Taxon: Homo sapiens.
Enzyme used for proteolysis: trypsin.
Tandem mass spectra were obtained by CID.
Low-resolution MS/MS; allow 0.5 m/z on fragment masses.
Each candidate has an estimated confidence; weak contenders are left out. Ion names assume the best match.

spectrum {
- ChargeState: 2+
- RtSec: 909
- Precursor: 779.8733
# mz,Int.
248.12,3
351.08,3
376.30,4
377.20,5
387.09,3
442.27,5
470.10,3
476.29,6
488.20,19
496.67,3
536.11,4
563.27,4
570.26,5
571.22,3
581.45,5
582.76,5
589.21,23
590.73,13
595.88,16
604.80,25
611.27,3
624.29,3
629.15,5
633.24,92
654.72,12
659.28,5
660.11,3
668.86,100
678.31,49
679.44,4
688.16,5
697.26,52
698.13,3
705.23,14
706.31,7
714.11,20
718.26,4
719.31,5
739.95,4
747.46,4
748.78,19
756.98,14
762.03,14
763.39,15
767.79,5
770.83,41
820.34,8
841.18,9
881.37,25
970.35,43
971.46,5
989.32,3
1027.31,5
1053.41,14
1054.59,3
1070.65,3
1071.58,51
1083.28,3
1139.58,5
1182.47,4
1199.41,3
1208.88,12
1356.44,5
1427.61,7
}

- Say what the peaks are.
    351.08 y(4)
  377.20 b(1)
  470.10 y(5)-H2O
  476.29 b(2)
  488.20 y(5)
  563.27 b(3)
  589.21 y(6)
  595.88 b(8)-H2O++
  604.80 b(8)++
  633.24 b(9)++
  668.86 b(10)++
  678.31 b(4)
  679.44 b(4) M+1
  697.26 b(11)++
  718.26 y(7)
  770.83 precursor-H2O++
  841.18 b(5)
  881.37 y(8)
  970.35 b(6)
  971.46 b(6) M+1
  1053.41 b(7)-H2O
  1054.59 b(7)-H2O M+1
  1071.58 b(7)
  1083.28 y(10)
  1182.47 y(11)

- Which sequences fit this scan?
  [TMT6plex]-FVSDYETHGAGF (99%)

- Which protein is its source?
  Neuropilin-1 (NRP1, O14786), residues 123 to 134.

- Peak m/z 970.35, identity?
  That peak, m/z 970.35, is b(6): the first 6 residues (FVSDYE), charge 1+.

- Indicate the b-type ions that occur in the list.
  b1, b2, b3, b4, b5, b6, b7, b8, b9, b10 and b11.